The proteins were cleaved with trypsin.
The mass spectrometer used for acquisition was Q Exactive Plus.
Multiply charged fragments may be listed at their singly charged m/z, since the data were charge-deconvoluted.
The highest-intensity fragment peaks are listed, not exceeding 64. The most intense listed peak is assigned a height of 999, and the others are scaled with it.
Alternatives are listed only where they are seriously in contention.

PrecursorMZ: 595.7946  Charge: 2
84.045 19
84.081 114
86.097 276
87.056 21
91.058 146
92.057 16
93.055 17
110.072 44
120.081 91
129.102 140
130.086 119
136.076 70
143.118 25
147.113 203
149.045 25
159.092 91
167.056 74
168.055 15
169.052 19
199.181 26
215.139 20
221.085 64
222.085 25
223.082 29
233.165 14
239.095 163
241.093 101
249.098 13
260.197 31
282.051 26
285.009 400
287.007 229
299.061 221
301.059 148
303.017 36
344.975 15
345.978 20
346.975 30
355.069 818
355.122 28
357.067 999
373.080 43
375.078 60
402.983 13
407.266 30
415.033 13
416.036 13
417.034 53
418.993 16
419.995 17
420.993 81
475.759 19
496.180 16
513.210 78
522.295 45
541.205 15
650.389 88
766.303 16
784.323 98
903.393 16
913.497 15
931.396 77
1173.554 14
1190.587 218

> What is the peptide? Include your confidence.
(-17.03)-QENWKDFIK
Est. probability: 99%
Other candidates: none

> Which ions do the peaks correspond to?
84.045 [a1] | 84.081 [imm K-17] | 86.097 [imm L/I] | 87.056 [imm N] | 120.081 [imm F] | 129.102 [y1-18] | 130.086 [y1-17] | 147.113 [y1] | 159.092 [imm W] | 260.197 [y2] | 355.122 [b3] | 407.266 [y3] | 475.759 [y7(2+)] | 513.210 [a4] | 522.295 [y4] | 541.205 [b4] | 650.389 [y5] | 784.323 [b6] | 931.396 [b7] | 1190.587 [parent]

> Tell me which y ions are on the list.
y1, y2, y3, y4, y5 and y7.

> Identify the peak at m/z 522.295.
m/z 522.295 = y4; the last 4 residues (DFIK), charge 1+.

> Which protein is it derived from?
prolyl oligopeptidase (SAMN05444388_101632, A0A1M5GZK3), residues 325 to 333.

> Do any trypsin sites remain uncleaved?
1, located after K5.